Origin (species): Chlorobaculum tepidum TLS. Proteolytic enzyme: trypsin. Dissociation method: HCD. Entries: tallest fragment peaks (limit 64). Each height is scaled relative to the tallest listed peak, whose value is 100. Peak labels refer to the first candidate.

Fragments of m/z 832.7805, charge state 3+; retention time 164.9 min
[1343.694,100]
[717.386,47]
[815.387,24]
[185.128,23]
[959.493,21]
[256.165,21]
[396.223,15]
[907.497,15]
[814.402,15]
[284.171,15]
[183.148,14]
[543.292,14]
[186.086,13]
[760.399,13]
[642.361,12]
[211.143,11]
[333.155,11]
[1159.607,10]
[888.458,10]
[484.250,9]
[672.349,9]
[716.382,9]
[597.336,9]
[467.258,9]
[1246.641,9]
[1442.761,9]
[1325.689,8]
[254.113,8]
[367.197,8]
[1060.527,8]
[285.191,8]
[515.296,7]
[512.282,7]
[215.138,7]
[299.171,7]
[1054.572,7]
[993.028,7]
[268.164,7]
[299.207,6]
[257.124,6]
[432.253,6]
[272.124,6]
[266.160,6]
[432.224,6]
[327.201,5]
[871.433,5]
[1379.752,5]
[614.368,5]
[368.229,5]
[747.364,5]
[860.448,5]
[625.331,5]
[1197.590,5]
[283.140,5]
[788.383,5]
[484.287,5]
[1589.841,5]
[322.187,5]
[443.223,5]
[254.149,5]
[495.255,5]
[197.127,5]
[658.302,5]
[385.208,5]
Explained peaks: y2 +HK = 284.171, y4 +AE = 484.250, y5 +I = 597.336, y5++ = 299.171, y6 +Y = 760.399, y7 +Q = 888.458, y8 +A = 959.493, y10 +SI = 1159.607, y11 +S = 1246.641, y12 +P = 1343.694, y12++ = 672.349, y13 +V = 1442.761, y14 +F = 1589.841, y18++ = 993.028, b2 +LA = 185.128, b3 +A = 256.165, b4 +A = 327.201, b6 +GQ = 512.282, b10 = 907.497, b11 +F = 1054.572, y2-H2O = 266.160, y7-NH3 = 871.433, y12-H2O = 1325.689, b6-NH3 = 495.255, a4 = 299.207, a6 = 484.287, int. PI-CO = 183.148, int. GQ = 186.086, int. VP = 197.127, int. PI = 211.143, int. PSS-H2O = 254.113, int. AGQ = 257.124, int. PIG = 268.164, int. PSS = 272.124, int. GQP = 283.140, int. GQF = 333.155, int. PSSI = 385.208, int. GQPI = 396.223, int. GQFV = 432.224, int. PIGQF = 543.292, int. PIGQFV = 642.361
Interpretation: LAAAGQPIGQFVPSSIAQYIAEHK - 0.99
Theoretical neutral mass: 2495.3173 Da
Mass error: +1.0 ppm
Backbone bonds with an ion: 15 of 23
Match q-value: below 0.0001
Protein match: Probable nicotinate-nucleotide adenylyltransferase (nadD, Q8KGF2)
Species: Chlorobaculum tepidum
Neutral mass: 2495.320 Da
Order not shown by the fragments: L1-A2, G5-Q6, P7-Q10, S15-I16, A21-E22, H23-K24